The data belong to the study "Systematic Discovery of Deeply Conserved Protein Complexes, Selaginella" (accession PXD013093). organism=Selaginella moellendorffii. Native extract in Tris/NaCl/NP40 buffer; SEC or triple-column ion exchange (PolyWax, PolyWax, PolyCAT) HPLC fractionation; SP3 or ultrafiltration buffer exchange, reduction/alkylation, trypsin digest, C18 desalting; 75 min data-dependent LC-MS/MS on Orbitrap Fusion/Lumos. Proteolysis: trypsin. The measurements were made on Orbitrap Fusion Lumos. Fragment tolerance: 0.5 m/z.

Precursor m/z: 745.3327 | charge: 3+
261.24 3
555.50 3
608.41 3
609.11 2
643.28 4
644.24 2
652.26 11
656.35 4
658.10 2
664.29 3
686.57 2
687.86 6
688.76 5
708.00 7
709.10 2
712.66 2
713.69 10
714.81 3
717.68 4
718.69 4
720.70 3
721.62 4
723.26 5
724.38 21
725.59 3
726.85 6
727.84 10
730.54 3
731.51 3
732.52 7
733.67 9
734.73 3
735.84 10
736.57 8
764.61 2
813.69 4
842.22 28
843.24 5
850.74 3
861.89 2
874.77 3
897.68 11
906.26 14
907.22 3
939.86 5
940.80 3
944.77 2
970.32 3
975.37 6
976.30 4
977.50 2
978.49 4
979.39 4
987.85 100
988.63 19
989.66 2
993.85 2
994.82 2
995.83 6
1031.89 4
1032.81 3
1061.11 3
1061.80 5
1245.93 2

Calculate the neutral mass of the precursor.
Taking the proton mass 1.00728 off the m/z and then multiplying by 3 gives 2232.976 Da.

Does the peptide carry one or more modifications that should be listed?
Yes, the peptide is modified: oxidation on M2.

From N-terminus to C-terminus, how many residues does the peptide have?
Length: 18 residues.

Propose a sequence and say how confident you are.
LM(+15.99)YQWANSDDDDSRLNFK, very strong

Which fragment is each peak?
y11++ = 656.35, y12++ = 713.69, y14++ = 842.22, y16++ = 987.85, y17++ = 1061.11, b12++ = 735.84, y15++ or b7-NH3+ = 906.26